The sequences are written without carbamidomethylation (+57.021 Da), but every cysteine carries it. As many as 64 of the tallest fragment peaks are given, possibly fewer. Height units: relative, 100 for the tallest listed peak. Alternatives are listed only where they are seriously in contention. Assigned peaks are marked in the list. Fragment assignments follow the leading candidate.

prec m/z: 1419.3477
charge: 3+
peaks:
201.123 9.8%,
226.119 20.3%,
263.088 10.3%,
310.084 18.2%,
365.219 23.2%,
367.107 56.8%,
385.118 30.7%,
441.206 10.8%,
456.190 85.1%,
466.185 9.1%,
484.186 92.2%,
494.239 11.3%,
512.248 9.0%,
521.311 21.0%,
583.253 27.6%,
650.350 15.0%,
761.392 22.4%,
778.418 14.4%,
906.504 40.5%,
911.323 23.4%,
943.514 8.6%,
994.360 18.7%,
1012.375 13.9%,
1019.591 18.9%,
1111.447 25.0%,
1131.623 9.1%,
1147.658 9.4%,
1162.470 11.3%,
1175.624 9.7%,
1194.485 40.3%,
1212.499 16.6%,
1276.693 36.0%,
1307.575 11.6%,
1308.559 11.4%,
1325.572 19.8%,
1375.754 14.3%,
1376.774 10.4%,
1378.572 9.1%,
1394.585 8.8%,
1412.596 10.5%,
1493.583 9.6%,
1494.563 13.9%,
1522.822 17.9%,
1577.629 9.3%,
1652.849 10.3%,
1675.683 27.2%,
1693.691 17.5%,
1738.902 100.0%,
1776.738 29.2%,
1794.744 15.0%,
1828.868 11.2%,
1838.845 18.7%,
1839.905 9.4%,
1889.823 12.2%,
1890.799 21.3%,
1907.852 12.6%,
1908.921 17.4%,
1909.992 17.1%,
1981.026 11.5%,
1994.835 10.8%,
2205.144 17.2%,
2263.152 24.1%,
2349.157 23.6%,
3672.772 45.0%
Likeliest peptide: no confident match
Observed mass: 4255.021 Da

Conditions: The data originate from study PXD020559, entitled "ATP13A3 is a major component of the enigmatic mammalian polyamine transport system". Species sampled: Cricetulus griseus. Recorded for this sample: strain: CHO cells; material: cells; extract: membrane fraction. enzyme=trypsin. The instrument in this experiment was Q Exactive HF. Peaks come from MaxQuant's processed lists, in which most multiply charged fragments are given as 1+.